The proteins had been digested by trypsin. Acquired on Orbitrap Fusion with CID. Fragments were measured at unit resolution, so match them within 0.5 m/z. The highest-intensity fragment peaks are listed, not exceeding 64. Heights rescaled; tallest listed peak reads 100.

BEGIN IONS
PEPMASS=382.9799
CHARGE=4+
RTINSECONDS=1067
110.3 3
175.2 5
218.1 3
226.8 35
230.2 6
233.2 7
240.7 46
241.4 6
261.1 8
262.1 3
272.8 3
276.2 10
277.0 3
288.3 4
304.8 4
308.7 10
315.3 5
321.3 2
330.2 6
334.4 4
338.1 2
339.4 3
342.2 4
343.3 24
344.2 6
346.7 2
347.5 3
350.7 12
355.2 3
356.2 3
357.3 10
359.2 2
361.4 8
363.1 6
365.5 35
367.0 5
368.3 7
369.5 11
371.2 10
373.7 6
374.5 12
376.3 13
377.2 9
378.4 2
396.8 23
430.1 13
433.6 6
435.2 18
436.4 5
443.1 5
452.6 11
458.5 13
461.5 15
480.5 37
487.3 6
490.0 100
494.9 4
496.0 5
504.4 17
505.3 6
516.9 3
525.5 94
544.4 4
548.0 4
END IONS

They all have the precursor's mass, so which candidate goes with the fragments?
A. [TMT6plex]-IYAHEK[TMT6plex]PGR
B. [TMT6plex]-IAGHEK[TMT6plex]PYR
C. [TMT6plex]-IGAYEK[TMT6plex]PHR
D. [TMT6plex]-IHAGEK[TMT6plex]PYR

D

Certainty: high
Labelled peaks: y6^2 = 490.0, y7^2 = 525.5, b2^2 = 240.7, b2 = 480.5, b1 = 343.3, y4^2 = 396.8, y3 = 435.2, y5^2 = 461.5, y7^3 = 350.7, b5^2 = 369.5, b3^2 = 276.2, y1 = 175.2, y3+i = 436.4